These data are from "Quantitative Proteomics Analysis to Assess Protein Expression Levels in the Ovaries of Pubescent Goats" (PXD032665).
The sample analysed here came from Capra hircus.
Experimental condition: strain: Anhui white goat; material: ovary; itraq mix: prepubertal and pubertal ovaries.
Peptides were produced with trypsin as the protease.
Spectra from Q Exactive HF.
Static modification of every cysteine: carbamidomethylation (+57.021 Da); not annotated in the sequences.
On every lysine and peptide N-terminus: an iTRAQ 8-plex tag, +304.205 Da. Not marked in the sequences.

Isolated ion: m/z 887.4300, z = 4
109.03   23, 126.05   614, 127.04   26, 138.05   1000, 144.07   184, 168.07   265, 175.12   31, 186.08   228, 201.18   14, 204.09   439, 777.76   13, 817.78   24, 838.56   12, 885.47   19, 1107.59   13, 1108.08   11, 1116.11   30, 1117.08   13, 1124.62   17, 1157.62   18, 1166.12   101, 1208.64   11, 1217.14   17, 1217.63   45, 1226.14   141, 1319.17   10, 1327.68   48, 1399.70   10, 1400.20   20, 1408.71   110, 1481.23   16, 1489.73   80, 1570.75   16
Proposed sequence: no confident match
Observed mass: 3545.691 Da